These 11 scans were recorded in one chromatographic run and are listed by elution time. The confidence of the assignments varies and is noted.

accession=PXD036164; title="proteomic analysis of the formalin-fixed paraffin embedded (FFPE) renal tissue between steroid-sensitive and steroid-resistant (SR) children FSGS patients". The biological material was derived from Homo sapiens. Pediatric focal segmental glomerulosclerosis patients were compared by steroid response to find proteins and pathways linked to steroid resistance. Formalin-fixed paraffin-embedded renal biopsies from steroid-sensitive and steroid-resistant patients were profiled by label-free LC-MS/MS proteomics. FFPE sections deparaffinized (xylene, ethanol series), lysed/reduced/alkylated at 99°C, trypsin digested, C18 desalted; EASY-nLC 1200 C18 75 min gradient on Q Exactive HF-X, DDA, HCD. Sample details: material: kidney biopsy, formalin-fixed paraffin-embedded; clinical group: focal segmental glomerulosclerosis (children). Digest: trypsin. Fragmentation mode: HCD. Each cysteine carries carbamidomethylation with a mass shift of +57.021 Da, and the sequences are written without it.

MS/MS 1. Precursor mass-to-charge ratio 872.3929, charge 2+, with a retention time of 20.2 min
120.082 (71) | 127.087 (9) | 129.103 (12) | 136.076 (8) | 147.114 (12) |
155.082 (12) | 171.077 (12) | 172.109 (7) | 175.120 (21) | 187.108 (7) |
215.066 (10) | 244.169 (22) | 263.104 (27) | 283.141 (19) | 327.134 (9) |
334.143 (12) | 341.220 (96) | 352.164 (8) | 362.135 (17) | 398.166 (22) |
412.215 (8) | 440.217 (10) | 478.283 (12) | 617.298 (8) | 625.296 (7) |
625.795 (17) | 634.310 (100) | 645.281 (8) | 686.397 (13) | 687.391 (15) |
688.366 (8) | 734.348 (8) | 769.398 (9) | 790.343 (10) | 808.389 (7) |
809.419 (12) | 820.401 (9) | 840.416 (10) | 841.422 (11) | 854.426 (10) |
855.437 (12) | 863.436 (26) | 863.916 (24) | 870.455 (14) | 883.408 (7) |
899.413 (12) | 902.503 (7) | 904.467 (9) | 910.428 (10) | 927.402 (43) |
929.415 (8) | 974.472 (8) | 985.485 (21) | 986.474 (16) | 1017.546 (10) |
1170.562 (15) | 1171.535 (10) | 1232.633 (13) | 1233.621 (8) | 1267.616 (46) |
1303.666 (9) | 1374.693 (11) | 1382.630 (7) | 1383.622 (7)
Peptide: (fo)-GEFDPGQDTYQHPPK, probability 80%
Precursor neutral mass: 1742.771 Da
What each peak is: 120.082 imm F, 127.087 internal-PG-CO, 129.103 y1-H2O, 136.076 imm Y, 147.114 y1, 155.082 internal-PG, 215.066 b2, 244.169 y2, 263.104 internal-FD, 283.141 internal-PGQ, 334.143 a3, 341.220 y3, 362.135 b3, 398.166 internal-DPGQ, 478.283 y4, 625.296 y11-H2O(2+), 625.795 y11-NH3(2+), 634.310 y11(2+), 769.398 y6, 790.343 b14-H2O(2+), 870.455 y7, 985.485 y8, 1170.562 y10, 1267.616 y11, 1382.630 y12, 1383.622 y12 iso1

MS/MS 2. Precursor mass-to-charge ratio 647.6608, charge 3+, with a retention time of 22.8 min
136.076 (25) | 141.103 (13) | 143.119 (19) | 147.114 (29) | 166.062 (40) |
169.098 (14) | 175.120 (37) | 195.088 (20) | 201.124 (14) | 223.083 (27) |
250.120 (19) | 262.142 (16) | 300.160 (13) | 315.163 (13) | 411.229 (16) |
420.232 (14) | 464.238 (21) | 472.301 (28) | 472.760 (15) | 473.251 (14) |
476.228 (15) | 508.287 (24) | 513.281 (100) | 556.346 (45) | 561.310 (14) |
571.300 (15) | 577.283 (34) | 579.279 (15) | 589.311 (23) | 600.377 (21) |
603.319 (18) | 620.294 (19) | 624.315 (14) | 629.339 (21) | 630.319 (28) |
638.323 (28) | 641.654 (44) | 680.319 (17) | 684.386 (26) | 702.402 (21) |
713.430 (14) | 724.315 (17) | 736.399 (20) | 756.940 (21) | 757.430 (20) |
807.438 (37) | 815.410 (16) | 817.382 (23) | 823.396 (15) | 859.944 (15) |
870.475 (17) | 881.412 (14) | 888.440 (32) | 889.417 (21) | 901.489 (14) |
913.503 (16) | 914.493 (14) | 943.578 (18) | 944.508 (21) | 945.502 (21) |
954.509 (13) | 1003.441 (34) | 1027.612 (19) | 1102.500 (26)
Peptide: (fo)-HGPVGLLHVDAHTDTTDK, probability 85%
Elemental formula: C83H129N25O29; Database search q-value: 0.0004; Precursor neutral mass: 1939.961 Da
What each peak is: 147.114 y1, 166.062 b1, 195.088 a2, 223.083 b2, 262.142 y2, 411.229 b8-H2O(2+), 420.232 b8(2+), 464.238 y4, 476.228 b5, 571.300 b6-H2O, 589.311 b6, 620.294 y11(2+), 641.654 precursor-H2O(3+), 680.319 y6, 684.386 b7-H2O, 702.402 b7, 817.382 y7, 859.944 y16(2+), 888.440 y17(2+), 1003.441 y9, 1102.500 y10

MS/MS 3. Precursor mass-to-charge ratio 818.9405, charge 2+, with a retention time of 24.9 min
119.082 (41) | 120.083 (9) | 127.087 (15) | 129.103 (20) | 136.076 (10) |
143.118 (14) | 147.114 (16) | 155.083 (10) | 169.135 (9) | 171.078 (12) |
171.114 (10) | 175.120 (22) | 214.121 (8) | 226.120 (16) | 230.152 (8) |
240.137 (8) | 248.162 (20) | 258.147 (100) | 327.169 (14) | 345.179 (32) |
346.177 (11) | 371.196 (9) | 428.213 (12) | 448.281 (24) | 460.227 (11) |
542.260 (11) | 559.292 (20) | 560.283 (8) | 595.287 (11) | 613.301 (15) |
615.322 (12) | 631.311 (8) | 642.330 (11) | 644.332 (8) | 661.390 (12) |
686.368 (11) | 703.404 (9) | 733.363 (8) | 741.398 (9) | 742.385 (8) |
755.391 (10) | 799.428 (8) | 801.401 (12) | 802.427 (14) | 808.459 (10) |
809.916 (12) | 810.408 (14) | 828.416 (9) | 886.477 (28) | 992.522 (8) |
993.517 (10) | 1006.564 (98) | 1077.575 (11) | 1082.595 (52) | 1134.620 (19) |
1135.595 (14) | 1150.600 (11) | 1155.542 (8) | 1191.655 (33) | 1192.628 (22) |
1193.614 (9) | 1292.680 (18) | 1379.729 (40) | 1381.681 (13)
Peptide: TK(fo)STGGAPTFNVTVTK, probability 75%; or (fo)-TKSTGGAPTFNVTVTK, probability 10%
Precursor neutral mass: 1635.866 Da
What each peak is, taking the likeliest candidate: 120.083 imm F, 129.103 y1-H2O, 147.114 y1, 214.121 internal-NV, 226.120 internal-GAP, 230.152 a2, 240.137 b2-H2O, 248.162 y2, 258.147 b2, 327.169 b3-H2O, 345.179 b3, 346.177 internal-PTF, 428.213 b4-H2O, 448.281 y4, 542.260 b6-H2O, 559.292 y11-NH3(2+), 613.301 b7-H2O, 631.311 b7, 661.390 y6, 808.459 y7, 1006.564 y9, 1134.620 y11, 1191.655 y12, 1292.680 y13, 1379.729 y14

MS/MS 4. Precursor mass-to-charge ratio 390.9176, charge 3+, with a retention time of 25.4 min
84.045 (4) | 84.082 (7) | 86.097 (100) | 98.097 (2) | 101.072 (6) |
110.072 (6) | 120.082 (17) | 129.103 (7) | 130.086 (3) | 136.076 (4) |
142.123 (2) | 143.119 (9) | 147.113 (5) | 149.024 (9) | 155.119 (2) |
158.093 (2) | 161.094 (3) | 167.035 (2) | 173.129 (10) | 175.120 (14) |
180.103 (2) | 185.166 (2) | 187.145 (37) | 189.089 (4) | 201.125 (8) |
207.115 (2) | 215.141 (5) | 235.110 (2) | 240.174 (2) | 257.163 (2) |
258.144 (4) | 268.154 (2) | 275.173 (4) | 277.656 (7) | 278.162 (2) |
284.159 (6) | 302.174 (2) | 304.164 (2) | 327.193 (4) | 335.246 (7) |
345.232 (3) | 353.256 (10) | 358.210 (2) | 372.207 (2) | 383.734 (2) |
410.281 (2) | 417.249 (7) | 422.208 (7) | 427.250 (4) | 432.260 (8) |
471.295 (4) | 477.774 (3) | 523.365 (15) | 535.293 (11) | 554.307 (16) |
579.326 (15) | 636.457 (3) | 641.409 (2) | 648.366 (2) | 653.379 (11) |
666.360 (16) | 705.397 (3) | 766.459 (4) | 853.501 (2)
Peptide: K(me)PIIGILM(ox)QK, probability 90%
Elemental formula: C54H99N13O13S; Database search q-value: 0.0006; Precursor neutral mass: 1169.731 Da
What each peak is: 84.045 imm Q-NH3, 84.082 imm K-NH3, 86.097 imm L/I, 101.072 imm Q, 129.103 y1-H2O, 130.086 y1-NH3, 147.113 y1, 240.174 b2, 257.163 y2-H2O, 258.144 y2-NH3, 268.154 y4(2+), 275.173 y2, 335.246 b3-H2O, 353.256 b3, 358.210 y3-CH4SO, 422.208 y3, 471.295 y4-CH4SO, 523.365 b5, 535.293 y4, 648.366 y5, 705.397 y6

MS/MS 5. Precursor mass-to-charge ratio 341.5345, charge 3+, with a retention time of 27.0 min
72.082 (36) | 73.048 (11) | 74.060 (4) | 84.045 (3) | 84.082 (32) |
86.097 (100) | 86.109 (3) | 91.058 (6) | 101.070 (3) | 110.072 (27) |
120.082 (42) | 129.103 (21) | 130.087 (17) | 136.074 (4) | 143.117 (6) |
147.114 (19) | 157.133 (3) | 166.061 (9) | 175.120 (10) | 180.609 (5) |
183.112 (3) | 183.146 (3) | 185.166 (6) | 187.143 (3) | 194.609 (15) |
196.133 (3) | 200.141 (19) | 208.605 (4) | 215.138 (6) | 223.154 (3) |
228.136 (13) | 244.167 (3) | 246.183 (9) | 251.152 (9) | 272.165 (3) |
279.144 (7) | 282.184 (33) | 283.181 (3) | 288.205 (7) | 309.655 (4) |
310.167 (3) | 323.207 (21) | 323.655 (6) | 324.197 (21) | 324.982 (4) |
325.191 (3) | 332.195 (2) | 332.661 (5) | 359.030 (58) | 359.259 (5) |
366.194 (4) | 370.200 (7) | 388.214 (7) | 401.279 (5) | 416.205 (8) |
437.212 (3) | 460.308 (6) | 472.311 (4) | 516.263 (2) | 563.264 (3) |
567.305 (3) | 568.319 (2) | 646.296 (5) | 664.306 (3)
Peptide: (fo)-HLHFTLVK, probability 80%
Precursor neutral mass: 1021.582 Da
What each peak is: 72.082 imm V, 74.060 y1(2+), 84.082 imm K-NH3, 86.097 imm L/I, 110.072 imm H, 120.082 imm F, 129.103 y1-H2O, 130.087 y1-NH3, 147.114 y1, 166.061 b1, 187.143 internal-TL-CO, 208.605 b3(2+), 215.138 internal-TL, 246.183 y2, 251.152 a2, 279.144 b2, 323.655 b5-H2O(2+), 332.661 b5(2+), 359.259 y3, 388.214 a3, 416.205 b3, 460.308 y4, 563.264 b4

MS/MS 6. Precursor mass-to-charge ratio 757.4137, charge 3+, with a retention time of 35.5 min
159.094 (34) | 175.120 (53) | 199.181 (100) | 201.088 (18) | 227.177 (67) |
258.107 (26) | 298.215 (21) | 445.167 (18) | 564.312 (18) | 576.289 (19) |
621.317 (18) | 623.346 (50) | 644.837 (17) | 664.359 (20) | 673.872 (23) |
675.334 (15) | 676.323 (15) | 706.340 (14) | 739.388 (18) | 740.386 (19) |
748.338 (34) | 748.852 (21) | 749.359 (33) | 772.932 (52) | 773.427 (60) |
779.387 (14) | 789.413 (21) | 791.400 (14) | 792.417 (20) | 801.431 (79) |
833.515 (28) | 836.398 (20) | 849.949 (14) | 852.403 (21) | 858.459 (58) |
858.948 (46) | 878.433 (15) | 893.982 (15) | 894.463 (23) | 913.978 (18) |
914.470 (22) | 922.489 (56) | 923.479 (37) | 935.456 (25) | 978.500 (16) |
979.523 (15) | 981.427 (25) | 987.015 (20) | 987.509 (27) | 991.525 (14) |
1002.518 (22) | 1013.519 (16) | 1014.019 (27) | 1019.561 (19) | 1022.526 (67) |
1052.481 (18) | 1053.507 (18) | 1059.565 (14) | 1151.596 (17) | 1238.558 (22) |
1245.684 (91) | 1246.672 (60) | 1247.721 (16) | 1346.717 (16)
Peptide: IIAEGANGPTTPEADK(me2)IFLER, probability 85%
Elemental formula: C101H164N26O33; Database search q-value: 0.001; Precursor neutral mass: 2269.219 Da
What each peak is: 175.120 y1, 199.181 a2, 201.088 internal-AE, 227.177 b2, 258.107 internal-AEG, 298.215 b3, 564.312 y4, 623.346 y10(2+), 673.872 y11(2+), 772.932 y13(2+), 792.417 y14-H2O(2+), 801.431 y14(2+), 833.515 y6, 849.949 y15-NH3(2+), 858.459 y15(2+), 893.982 y16(2+), 913.978 y17-NH3(2+), 922.489 y17(2+), 978.500 y18-NH3(2+), 987.015 y18(2+), 987.509 y18(2+) iso1, 1013.519 y19-H2O(2+), 1014.019 y19-NH3(2+), 1022.526 y19(2+), 1245.684 y10, 1346.717 y11

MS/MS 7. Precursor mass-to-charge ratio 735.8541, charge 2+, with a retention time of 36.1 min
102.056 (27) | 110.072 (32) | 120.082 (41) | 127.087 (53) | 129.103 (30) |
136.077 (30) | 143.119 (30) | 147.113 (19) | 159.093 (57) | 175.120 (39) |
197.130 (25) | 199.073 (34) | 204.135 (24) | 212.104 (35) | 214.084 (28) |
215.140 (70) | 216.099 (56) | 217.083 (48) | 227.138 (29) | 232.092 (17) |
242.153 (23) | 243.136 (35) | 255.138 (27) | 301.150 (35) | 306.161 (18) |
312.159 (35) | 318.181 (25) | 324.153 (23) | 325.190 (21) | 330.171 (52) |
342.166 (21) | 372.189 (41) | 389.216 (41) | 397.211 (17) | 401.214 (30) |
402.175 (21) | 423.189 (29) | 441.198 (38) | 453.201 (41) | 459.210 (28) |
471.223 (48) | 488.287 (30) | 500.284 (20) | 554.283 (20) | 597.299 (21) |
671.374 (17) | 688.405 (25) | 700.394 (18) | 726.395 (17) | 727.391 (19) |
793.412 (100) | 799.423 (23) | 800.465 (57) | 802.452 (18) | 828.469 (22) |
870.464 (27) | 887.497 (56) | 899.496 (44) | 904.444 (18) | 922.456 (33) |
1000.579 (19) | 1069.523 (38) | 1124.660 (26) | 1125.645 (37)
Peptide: TNWFEPVGSE(me)YK, probability 80%
Precursor neutral mass: 1469.694 Da
What each peak is: 102.056 imm E, 120.082 imm F, 129.103 y1-H2O, 136.077 imm Y, 147.113 y1, 159.093 imm W, 199.073 b2-NH3, 216.099 b2, 397.211 y7(2+), 402.175 b3, 597.299 y5, 793.412 y7, 904.444 y8-H2O, 922.456 y8, 1069.523 y9

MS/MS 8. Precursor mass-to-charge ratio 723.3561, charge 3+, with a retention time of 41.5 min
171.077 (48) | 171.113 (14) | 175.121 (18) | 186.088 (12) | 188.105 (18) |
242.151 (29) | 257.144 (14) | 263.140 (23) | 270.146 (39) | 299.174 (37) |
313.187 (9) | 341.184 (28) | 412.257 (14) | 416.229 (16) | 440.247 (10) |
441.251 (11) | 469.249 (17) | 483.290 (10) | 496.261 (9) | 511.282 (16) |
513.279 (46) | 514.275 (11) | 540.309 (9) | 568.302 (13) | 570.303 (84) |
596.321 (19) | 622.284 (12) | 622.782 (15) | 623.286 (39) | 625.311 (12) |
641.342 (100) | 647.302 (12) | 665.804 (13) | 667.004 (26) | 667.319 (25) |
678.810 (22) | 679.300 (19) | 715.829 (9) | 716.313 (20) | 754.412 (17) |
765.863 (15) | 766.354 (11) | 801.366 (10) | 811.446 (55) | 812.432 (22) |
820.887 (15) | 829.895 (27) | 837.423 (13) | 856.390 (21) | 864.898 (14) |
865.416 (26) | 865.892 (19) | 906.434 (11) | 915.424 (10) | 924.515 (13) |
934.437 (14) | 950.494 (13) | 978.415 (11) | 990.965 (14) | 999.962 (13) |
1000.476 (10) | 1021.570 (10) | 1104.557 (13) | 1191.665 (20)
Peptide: none found
Precursor neutral mass: 2167.046 Da

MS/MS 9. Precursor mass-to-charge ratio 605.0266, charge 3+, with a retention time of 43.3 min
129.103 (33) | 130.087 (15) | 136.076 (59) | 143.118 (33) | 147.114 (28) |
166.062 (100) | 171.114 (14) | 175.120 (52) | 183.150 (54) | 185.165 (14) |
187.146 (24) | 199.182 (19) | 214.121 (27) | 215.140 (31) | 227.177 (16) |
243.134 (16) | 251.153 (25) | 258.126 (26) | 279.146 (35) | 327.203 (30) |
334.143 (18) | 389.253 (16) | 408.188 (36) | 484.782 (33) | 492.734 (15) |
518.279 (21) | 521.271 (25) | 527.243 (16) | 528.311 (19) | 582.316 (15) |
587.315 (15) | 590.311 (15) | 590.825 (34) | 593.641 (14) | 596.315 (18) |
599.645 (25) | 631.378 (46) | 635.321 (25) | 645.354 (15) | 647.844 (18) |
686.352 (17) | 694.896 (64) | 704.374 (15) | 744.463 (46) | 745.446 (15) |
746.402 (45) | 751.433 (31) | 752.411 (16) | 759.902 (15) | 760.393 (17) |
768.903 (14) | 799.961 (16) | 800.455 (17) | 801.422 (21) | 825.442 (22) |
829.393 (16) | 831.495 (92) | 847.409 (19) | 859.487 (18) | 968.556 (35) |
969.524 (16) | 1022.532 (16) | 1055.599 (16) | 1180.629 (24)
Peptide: LTPIGYIPK(me2)EDALNLK, probability 35%
Precursor neutral mass: 1812.058 Da
What each peak is: 129.103 y1-H2O, 130.087 y1-NH3, 136.076 imm Y, 147.114 y1, 187.146 a2, 215.140 b2, 528.311 y9(2+), 645.354 b6, 694.896 y12(2+), 751.433 y13(2+), 799.961 y14(2+), 1055.599 y9

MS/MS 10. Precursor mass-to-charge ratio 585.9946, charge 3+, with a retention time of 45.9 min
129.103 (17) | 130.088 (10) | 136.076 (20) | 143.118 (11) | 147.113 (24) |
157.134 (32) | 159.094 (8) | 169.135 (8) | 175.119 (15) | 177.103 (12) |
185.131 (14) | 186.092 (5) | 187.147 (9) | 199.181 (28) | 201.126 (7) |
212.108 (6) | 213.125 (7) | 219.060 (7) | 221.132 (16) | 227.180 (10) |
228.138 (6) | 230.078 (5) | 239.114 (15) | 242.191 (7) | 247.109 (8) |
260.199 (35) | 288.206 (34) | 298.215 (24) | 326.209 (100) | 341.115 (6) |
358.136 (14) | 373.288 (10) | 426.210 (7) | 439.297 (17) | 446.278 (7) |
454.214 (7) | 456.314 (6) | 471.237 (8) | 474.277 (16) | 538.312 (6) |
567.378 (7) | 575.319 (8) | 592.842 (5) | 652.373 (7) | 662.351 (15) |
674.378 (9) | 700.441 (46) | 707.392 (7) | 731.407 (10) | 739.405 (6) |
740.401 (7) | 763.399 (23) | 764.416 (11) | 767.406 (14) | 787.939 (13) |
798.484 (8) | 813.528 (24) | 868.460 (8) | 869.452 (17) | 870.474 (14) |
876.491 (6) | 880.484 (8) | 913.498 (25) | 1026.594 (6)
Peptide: KIAEETAVAQRPGGATR picked at isotope +1, probability 50%
Precursor neutral mass: 1754.962 Da (M+1 peak)
What each peak is: 175.119 y1, 213.125 b4-NH3(2+), 242.191 b2, 731.407 b15-H2O(2+), 740.401 b15(2+), 913.498 b9

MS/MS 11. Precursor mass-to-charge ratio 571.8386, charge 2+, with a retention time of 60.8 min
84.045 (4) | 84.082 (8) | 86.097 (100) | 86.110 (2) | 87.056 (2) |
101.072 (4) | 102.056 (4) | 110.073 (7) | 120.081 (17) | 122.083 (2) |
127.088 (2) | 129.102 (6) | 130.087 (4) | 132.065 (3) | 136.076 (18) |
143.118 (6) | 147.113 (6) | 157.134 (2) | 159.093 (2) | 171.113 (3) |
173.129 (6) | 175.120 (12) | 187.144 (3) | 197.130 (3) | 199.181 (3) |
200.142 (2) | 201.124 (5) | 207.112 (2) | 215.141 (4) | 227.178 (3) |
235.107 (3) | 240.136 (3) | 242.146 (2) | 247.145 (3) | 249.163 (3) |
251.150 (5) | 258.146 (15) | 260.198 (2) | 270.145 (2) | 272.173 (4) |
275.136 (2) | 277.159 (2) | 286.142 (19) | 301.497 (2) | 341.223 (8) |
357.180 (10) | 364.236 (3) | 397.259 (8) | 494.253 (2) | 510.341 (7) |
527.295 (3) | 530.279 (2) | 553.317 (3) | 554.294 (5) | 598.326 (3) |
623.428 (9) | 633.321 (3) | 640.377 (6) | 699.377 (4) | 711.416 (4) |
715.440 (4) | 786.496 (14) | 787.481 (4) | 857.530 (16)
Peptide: (fo)-SGIAYILHLK, probability 85%
Elemental formula: C54H87N13O14; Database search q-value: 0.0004; Precursor neutral mass: 1141.663 Da
What each peak is: 84.082 imm K-NH3, 86.097 imm L/I, 110.073 imm H, 129.102 y1-H2O, 130.087 y1-NH3, 136.076 imm Y, 143.118 internal-GI-CO, 147.113 y1, 171.113 internal-GI, 199.181 internal-IL-CO, 207.112 internal-AY-CO, 227.178 internal-IL, 235.107 internal-AY, 249.163 internal-YI-CO, 251.150 internal-LH, 258.146 a3, 260.198 y2, 277.159 internal-YI, 286.142 b3, 357.180 b4, 364.236 internal-ILH, 397.259 y3, 510.341 y4, 623.428 y5, 786.496 y6, 857.530 y7